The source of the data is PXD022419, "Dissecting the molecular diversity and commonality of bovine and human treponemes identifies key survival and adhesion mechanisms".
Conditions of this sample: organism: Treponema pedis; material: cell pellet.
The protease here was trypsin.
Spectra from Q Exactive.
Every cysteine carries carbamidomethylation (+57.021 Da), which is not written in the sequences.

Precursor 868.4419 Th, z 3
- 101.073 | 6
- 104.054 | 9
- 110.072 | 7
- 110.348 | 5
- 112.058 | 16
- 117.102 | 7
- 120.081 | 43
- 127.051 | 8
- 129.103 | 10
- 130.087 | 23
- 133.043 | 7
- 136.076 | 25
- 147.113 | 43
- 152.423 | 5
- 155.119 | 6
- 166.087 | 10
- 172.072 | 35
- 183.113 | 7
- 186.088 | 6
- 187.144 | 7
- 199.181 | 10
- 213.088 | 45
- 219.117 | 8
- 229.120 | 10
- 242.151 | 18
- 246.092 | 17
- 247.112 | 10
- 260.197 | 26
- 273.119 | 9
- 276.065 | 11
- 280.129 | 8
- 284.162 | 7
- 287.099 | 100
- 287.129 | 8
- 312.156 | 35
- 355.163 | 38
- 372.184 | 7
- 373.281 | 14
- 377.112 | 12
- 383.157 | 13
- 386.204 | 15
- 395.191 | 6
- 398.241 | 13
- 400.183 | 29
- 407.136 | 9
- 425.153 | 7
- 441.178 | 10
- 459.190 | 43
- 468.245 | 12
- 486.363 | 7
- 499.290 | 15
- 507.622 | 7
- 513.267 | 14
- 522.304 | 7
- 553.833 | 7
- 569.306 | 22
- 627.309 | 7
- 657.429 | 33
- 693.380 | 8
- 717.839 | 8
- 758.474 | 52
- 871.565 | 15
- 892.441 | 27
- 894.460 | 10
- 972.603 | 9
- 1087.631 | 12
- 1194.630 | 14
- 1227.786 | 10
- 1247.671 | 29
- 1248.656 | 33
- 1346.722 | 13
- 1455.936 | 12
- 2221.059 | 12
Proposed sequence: GNDLLQGTPDVM(ox)VCDTLTGNLLIK
P(correct): 99%
Elemental formula: C110H187N29O39S2
Monoisotopic mass: 2602.2982 Da
Precursor mass error: +2.2 ppm
Intensity explained: 61%
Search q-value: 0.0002
Protein match: Glycine reductase complex protein GrdD (grdD, S5ZS10)
Position in protein: 202-225
Precursor neutral mass: 2602.304 Da
What each peak is: y(1) 147.113, y(2) 260.197, y(3) 373.281, y(3)²⁺ 187.144, y(4) 486.363, y(6) 657.429, y(7) 758.474, y(8) 871.565, y(9) 972.603, y(10) 1087.631, y(11) 1247.671, y(12) 1346.722, b(2) 172.072, b(3) 287.099, b(4) 400.183, b(5) 513.267, y(1)-H2O 129.103, y(1)-NH3 130.087, y(16)-NH3²⁺ 894.460, b(4)-NH3 383.157, int(QG) 186.088, int(PD) 213.088, int(VM(ox)-CO) 219.117, int(DL) 229.120, int(LQ) 242.151, int(VM(ox)) 247.112, int(TGN) 273.119, int(CD) 276.065, int(PDV) 312.156, int(CDT) 377.112, int(LTGN) 386.204, int(GNLL) 398.241, int(PDVM(ox)) 459.190, Imm-M 104.054, Imm-C(cam) 133.043